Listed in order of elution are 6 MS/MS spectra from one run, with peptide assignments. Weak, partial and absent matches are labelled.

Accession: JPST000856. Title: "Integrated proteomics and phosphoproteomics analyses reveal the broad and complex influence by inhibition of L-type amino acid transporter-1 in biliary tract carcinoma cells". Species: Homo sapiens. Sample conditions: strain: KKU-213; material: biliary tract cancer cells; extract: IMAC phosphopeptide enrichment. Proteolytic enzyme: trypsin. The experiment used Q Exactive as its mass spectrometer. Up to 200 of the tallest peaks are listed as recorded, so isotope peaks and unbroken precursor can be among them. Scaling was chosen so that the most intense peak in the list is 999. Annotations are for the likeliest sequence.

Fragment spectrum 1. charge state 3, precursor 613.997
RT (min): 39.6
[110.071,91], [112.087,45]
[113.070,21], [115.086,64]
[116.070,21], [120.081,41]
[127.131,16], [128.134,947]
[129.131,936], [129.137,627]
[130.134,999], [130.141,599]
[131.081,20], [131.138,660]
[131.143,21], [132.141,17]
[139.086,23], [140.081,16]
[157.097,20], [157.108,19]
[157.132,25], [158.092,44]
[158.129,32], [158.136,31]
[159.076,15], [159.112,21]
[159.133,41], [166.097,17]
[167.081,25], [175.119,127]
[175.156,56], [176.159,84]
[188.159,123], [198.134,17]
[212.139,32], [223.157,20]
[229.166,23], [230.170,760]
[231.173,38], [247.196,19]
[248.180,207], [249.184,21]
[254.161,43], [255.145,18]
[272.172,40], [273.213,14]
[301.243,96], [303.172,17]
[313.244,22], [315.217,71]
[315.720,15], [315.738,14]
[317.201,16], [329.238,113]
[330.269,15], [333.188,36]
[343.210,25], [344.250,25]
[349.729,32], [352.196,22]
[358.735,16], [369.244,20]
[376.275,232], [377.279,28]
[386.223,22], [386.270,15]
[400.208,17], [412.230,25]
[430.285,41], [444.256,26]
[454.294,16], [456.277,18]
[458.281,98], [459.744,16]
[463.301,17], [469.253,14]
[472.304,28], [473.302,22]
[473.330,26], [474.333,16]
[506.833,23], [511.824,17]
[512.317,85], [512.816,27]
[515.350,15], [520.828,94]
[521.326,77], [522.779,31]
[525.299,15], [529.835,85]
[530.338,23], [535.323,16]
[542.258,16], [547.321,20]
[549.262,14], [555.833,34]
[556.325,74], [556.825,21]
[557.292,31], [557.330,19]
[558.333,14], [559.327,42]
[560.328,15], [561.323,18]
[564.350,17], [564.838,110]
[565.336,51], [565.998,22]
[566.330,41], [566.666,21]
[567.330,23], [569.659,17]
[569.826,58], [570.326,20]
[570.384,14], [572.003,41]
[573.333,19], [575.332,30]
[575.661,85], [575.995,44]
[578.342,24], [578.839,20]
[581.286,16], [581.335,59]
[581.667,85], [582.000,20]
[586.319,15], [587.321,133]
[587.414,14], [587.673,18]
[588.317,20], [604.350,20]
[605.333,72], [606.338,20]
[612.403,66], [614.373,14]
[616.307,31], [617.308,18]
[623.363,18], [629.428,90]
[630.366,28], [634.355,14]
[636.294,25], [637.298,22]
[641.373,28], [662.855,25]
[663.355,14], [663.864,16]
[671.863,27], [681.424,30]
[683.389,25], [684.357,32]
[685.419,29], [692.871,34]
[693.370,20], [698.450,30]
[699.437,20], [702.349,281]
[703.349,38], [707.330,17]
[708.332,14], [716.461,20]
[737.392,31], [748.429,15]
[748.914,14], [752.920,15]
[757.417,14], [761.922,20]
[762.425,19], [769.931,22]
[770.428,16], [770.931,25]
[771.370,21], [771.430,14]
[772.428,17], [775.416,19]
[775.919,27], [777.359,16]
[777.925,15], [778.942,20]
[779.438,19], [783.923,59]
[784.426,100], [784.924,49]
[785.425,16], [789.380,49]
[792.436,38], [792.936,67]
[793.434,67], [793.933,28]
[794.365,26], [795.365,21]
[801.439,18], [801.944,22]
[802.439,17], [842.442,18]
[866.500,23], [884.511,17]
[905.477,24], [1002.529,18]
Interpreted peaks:
376.275 → y1 +K(+229.16)
629.428 → y3 +PR
315.217 → y3++
716.461 → y4 +S
358.735 → y4++
329.238 → b1 +(+229.16)-V
458.281 → b2 +E
587.321 → b3 +E
702.349 → b4 +N(+0.98)
515.350 → y2-NH3
698.450 → y4-H2O
699.437 → y4-NH3
349.729 → y4-H2O++
520.828 → y7-H3PO4++
578.342 → y8-H3PO4++
771.370 → b5-H3PO4
557.292 → b8-H3PO4++
301.243 → a1
430.285 → a2
559.327 → a3
581.335 → p-H3PO4+++
343.210 → VRS internal
112.087 → imm R-NH3
230.170 → whole tag
127.131 → tag reporter
128.134 → tag reporter
129.131 → tag reporter
129.137 → tag reporter
130.134 → tag reporter
130.141 → tag reporter
131.138 → tag reporter
131.143 → tag reporter
132.141 → tag reporter iso1
231.173 → whole tag iso1
315.720 → y3++ iso1
377.279 → y1 iso1
521.326 → y7-H3PO4++ iso1
560.328 → a3 iso1
578.839 → y8-H3PO4++ iso1
581.667 → p-H3PO4+++ iso1
582.000 → p-H3PO4+++ iso2
703.349 → b4 iso1
Best candidate: (+229.16)-VEEN(+0.98)S(+79.97)VRSPRK(+229.16) (probable)

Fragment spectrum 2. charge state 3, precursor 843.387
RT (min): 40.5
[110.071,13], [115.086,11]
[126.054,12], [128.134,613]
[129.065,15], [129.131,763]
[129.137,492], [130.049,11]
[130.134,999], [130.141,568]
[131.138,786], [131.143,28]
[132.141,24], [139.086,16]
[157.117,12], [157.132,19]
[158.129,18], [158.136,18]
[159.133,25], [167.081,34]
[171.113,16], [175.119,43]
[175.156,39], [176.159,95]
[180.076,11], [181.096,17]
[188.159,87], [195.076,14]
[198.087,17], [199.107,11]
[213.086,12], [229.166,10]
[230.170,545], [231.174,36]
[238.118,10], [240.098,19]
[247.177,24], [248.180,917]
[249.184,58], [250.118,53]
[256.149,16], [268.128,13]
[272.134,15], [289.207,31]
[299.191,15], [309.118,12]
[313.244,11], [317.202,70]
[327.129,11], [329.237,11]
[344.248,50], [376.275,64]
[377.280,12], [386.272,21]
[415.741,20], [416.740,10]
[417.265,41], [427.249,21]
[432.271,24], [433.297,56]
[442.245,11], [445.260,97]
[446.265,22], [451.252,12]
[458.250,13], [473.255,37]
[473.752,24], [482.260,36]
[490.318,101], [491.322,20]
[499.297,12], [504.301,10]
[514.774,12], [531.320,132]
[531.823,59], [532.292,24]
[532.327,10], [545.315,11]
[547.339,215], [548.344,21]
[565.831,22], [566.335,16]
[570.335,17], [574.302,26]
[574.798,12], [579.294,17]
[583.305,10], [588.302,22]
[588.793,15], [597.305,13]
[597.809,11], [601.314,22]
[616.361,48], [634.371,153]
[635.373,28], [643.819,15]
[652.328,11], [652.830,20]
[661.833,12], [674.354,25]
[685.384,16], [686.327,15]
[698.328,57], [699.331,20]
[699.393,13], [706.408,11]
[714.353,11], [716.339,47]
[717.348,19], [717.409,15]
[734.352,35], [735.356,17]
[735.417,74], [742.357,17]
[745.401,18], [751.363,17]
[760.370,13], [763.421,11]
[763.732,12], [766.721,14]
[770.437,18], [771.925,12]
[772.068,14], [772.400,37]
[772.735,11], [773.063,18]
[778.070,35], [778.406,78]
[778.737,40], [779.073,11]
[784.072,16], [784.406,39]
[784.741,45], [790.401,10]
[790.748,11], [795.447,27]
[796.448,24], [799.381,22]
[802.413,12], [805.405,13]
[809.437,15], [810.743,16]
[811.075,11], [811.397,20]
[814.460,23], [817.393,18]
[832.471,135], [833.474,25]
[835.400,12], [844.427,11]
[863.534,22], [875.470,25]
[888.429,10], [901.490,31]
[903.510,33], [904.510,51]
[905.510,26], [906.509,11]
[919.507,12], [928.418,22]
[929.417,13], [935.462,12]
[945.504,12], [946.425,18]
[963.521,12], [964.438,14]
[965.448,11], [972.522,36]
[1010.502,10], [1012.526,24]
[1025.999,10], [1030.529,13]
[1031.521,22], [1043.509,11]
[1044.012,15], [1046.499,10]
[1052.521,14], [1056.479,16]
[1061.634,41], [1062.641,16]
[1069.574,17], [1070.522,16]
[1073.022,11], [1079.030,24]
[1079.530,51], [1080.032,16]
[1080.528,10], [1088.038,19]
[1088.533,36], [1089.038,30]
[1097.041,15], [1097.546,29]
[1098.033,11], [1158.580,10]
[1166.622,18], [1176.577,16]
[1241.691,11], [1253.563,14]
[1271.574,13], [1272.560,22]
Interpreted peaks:
376.275 → y1 +K(+229.16)
433.297 → y2 +G
634.371 → y4 +NS
735.417 → y5 +T
832.471 → y6 +P
616.361 → y4-H2O
717.409 → y5-H2O
814.460 → y6-H2O
901.490 → y7-H3PO4
451.252 → y7-H3PO4++
716.339 → y11-H2O++
110.071 → imm H
230.170 → whole tag
128.134 → tag reporter
129.131 → tag reporter
129.137 → tag reporter
130.134 → tag reporter
130.141 → tag reporter
131.138 → tag reporter
131.143 → tag reporter
132.141 → tag reporter iso1
231.174 → whole tag iso1
377.280 → y1 iso1
635.373 → y4 iso1
833.474 → y6 iso1
Best candidate: (+229.16)-TC(+57.02)SDGGPSSELAHS(+79.97)PTNSGK(+229.16) as its M+1 isotope (uncertain) or (+229.16)-TC(+57.02)S(+79.97)DGGPSSELAHSPTNSGK(+229.16) as its M+1 isotope (outside chance)

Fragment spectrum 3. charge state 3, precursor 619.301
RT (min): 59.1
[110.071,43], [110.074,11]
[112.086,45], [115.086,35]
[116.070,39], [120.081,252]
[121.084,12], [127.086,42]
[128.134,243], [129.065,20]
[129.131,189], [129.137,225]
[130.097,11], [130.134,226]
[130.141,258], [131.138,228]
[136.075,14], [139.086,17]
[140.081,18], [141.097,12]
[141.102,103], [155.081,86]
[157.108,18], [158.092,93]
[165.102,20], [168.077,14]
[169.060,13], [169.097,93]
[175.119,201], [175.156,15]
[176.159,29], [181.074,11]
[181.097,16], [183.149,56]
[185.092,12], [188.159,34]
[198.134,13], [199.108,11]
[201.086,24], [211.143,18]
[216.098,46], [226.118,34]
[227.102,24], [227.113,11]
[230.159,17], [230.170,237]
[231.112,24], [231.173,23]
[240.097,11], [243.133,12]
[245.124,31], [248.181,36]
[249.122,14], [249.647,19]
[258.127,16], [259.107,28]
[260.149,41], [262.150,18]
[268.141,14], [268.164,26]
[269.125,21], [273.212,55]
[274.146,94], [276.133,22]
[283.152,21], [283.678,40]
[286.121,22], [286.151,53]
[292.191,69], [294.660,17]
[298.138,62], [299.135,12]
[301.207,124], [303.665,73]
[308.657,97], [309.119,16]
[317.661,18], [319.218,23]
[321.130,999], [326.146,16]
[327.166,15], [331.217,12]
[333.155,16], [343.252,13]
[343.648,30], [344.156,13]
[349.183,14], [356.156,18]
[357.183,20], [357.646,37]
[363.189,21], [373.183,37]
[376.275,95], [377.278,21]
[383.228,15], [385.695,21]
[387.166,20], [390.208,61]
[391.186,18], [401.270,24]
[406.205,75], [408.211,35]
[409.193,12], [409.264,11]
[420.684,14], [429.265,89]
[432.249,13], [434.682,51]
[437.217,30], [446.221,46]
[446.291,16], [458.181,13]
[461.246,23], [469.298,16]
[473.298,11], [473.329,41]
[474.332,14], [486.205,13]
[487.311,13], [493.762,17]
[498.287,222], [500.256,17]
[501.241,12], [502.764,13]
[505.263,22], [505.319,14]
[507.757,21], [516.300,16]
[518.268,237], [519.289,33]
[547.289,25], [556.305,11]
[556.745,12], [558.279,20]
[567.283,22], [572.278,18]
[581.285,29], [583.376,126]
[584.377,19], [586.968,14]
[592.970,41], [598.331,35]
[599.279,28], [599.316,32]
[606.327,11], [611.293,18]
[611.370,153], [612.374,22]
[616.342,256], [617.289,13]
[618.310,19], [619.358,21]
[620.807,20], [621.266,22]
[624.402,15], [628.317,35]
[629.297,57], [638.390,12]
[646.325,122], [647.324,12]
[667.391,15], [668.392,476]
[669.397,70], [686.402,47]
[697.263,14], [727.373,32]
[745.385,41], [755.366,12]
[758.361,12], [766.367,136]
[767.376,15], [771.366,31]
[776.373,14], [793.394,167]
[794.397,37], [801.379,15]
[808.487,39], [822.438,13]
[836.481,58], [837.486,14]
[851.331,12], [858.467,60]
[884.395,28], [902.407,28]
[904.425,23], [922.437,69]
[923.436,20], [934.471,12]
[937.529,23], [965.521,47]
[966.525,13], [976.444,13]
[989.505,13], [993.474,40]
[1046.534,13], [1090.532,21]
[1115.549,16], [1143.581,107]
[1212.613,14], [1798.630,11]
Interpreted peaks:
175.119 → y1 +R
390.208 → y3 +SQ
461.246 → y4 +A
518.268 → y5 +G
646.325 → y6 +Q
793.394 → y7 +F
922.437 → y8 +E
993.474 → y9 +A
1090.532 → y10 +P
301.207 → b1 +(+229.16)-A
429.265 → b2 +Q
766.367 → b5 +S(+79.97)LG
157.108 → y1-H2O
158.092 → y1-NH3
286.151 → y2-NH3
373.183 → y3-NH3
500.256 → y5-H2O
501.241 → y5-NH3
628.317 → y6-H2O
629.297 → y6-NH3
776.373 → y7-NH3
904.425 → y8-H2O
976.444 → y9-NH3
498.287 → b3-H3PO4
611.370 → b4-H3PO4
668.392 → b5-H3PO4
836.481 → b7-H3PO4
965.521 → b8-H3PO4
273.212 → a1
401.270 → a2
216.098 → GAS internal
226.118 → GPA internal
268.164 → LGP internal
298.138 → PAE internal
333.155 → FQG internal
344.156 → QGAS internal
112.086 → imm R-NH3
120.081 → imm F
230.170 → whole tag
128.134 → tag reporter
129.131 → tag reporter
129.137 → tag reporter
130.134 → tag reporter
130.141 → tag reporter
131.138 → tag reporter
121.084 → imm F iso1
231.173 → whole tag iso1
612.374 → b4-H3PO4 iso1
647.324 → y6 iso1
669.397 → b5-H3PO4 iso1
767.376 → b5 iso1
794.397 → y7 iso1
837.486 → b7-H3PO4 iso1
923.436 → y8 iso1
966.525 → b8-H3PO4 iso1
Best candidate: (+229.16)-AQS(+79.97)LGPAEFQGASQR (secure)

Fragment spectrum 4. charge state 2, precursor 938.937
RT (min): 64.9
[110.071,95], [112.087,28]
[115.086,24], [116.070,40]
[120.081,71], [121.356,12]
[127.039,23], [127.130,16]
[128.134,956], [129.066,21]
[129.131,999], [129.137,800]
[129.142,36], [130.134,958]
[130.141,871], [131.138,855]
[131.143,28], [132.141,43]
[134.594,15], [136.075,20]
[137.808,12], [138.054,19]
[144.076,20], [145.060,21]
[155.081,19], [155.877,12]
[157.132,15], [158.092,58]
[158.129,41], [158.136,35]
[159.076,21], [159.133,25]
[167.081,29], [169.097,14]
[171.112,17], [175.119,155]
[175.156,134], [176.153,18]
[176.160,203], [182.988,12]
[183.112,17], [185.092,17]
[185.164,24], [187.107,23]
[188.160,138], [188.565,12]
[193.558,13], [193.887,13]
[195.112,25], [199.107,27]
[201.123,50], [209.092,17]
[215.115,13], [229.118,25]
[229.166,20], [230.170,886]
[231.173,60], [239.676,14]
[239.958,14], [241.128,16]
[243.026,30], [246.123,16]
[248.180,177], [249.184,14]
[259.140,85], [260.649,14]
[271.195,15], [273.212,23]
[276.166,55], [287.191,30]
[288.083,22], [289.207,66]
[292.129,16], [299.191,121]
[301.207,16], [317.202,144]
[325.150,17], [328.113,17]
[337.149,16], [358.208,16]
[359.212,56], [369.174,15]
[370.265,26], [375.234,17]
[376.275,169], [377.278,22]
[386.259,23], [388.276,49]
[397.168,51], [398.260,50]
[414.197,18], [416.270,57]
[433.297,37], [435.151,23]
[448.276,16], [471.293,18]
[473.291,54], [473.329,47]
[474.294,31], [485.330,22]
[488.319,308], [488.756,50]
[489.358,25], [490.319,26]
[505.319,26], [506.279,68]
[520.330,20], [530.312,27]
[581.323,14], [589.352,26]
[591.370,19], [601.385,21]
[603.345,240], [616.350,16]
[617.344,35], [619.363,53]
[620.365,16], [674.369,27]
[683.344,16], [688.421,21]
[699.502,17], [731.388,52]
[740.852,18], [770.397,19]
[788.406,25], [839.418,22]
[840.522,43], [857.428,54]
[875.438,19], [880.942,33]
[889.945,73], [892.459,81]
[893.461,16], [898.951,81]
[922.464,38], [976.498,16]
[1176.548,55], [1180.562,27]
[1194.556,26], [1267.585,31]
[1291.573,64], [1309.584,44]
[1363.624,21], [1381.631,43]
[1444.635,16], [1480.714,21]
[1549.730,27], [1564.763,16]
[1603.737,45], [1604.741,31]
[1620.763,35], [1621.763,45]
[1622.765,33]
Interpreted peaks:
175.119 → y1 +R
276.166 → y2 +T
375.234 → y3 +V
488.319 → y4 +L
317.202 → b1 +(+229.16)-S
416.270 → b2 +V
473.291 → b3 +G
530.312 → b4 +G
617.344 → b5 +S
674.369 → b6 +G
731.388 → b7 +G
788.406 → b8 +G
158.092 → y1-NH3
259.140 → y2-NH3
358.208 → y3-NH3
471.293 → y4-NH3
398.260 → b2-H2O
770.397 → b8-H2O
857.428 → b9-H3PO4
1176.548 → b12-H3PO4
289.207 → a1
388.276 → a2
589.352 → a5
112.087 → imm R-NH3
120.081 → imm F
230.170 → whole tag
127.130 → tag reporter
128.134 → tag reporter
129.131 → tag reporter
129.137 → tag reporter
129.142 → tag reporter
130.134 → tag reporter
130.141 → tag reporter
131.138 → tag reporter
131.143 → tag reporter
132.141 → tag reporter iso1
231.173 → whole tag iso1
474.294 → b3 iso1
Best candidate: (+229.16)-SVGGSGGGS(+79.97)FGDNLVTR as its M+1 isotope (favoured) or (+229.16)-SVGGSGGGSFGDN(+0.98)LVT(+79.97)R (outside chance)

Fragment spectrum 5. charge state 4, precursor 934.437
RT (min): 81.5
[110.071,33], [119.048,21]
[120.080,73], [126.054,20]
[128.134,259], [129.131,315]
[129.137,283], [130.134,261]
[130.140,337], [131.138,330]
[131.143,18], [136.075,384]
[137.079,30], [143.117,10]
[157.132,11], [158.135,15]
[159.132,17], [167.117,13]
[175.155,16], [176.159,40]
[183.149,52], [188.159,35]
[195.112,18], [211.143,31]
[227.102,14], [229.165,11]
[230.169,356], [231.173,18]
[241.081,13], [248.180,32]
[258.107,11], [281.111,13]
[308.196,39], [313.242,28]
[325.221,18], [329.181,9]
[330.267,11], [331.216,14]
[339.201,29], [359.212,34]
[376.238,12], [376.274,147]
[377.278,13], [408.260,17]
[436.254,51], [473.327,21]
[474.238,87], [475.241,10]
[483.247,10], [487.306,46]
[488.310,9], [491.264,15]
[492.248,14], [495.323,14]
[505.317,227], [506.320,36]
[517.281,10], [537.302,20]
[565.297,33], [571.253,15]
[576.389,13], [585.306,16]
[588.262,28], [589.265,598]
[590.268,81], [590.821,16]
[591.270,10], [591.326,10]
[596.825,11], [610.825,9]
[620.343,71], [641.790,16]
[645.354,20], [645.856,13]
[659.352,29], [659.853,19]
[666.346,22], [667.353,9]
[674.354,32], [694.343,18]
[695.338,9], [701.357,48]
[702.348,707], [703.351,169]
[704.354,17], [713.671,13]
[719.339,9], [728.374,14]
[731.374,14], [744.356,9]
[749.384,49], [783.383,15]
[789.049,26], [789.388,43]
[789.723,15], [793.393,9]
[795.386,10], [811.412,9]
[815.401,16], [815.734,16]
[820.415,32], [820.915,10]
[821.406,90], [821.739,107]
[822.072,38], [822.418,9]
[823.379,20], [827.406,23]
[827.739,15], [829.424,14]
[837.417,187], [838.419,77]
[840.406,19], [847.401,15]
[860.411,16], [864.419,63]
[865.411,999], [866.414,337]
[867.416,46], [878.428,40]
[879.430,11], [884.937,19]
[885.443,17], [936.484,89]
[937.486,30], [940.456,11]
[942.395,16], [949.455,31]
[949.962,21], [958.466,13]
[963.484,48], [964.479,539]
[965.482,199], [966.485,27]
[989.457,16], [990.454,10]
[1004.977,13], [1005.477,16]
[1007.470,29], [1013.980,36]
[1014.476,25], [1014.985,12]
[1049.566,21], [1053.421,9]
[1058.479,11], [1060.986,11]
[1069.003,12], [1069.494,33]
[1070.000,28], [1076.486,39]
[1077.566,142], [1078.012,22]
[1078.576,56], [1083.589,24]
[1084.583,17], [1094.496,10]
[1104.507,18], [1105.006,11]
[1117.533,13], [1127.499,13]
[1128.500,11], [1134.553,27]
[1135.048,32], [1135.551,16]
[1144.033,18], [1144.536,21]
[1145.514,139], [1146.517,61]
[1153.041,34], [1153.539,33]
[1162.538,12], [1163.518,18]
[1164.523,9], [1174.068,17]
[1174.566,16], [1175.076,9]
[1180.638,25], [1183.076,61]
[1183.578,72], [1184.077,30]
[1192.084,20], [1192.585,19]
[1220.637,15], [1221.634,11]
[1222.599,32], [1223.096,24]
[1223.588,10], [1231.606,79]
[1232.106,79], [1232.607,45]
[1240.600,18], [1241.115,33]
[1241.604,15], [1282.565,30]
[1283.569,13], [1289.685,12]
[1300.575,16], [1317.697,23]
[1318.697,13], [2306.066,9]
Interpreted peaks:
376.274 → y1 +K(+229.16)
505.317 → y2 +E
620.343 → y3 +D
749.384 → y4 +E
878.428 → y5 +E
1007.470 → y6 +E
1094.496 → y7 +S
359.212 → b1 +(+229.16)-E
474.238 → b2 +N(+0.98)
589.265 → b3 +D
702.348 → b4 +L
487.306 → y2-H2O
731.374 → y4-H2O
860.411 → y5-H2O
989.457 → y6-H2O
1076.486 → y7-H2O
1163.518 → y8-H3PO4
1300.575 → y9-H3PO4
829.424 → y10-H3PO4++
958.466 → y12-H3PO4++
1127.499 → y14-NH3++
1192.084 → y16-H3PO4++
1240.600 → y17-H3PO4++
571.253 → b3-H2O
331.216 → a1
674.354 → a4
308.196 → LPP internal
339.201 → PLQ internal
436.254 → PPLQ internal
565.297 → PPLQE internal
694.343 → PPLQEE internal
110.071 → imm H
136.075 → imm Y
230.169 → whole tag
128.134 → tag reporter
129.131 → tag reporter
129.137 → tag reporter
130.134 → tag reporter
130.140 → tag reporter
131.138 → tag reporter
131.143 → tag reporter
137.079 → imm Y iso1
231.173 → whole tag iso1
377.278 → y1 iso1
475.241 → b2 iso1
488.310 → y2-H2O iso1
506.320 → y2 iso1
590.268 → b3 iso1
591.270 → b3 iso2
703.351 → b4 iso1
704.354 → b4 iso2
879.430 → y5 iso1
990.454 → y6-H2O iso1
1164.523 → y8-H3PO4 iso1
1192.585 → y16-H3PO4++ iso1
Best candidate: (+229.16)-EN(+0.98)DLY(+79.97)VLPPLQEEEK(+229.16)HS(+79.97)SEEEDEK(+229.16) (probable)

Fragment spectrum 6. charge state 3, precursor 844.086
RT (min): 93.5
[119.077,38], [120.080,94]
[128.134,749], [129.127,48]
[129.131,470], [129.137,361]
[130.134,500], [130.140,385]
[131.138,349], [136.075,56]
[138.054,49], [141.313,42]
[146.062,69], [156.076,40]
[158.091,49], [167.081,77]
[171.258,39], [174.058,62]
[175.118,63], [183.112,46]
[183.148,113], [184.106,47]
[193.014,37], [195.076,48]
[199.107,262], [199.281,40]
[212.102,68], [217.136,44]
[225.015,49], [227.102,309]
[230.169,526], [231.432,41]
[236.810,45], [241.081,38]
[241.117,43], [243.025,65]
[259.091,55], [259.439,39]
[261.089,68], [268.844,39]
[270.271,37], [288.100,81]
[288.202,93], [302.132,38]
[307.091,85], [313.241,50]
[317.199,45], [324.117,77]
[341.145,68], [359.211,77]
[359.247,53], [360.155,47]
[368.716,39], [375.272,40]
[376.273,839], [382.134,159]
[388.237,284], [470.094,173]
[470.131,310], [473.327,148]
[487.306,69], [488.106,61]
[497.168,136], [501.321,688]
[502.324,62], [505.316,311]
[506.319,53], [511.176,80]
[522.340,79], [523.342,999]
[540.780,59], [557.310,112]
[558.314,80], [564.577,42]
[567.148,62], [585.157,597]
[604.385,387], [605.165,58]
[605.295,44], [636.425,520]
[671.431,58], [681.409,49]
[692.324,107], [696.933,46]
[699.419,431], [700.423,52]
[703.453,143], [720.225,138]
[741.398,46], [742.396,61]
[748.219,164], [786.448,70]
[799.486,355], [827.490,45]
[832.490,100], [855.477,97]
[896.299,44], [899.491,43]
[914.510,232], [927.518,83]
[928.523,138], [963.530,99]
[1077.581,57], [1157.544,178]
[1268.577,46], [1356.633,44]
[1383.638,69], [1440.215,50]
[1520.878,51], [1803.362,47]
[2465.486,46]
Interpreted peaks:
376.273 → y1 +K(+229.16)
505.316 → y2 +E
604.385 → y3 +V
703.453 → y4 +V
832.490 → y5 +E
963.530 → y6 +M
317.199 → b1 +(+229.16)-S
388.237 → b2 +A
501.321 → b3 +L
699.419 → b5 +PT
786.448 → b6 +S
359.247 → y1-NH3
487.306 → y2-H2O
681.409 → b5-H2O
855.477 → b7-H3PO4
1356.633 → b11-H3PO4
473.327 → a3
360.155 → MEV internal
230.169 → whole tag
128.134 → tag reporter
129.127 → tag reporter
129.131 → tag reporter
129.137 → tag reporter
130.134 → tag reporter
130.140 → tag reporter
131.138 → tag reporter
502.324 → b3 iso1
506.319 → y2 iso1
700.423 → b5 iso1
Best candidate: (+229.16)-SALPTSS(+79.97)QDEELMEVVEK(+229.16) (probable)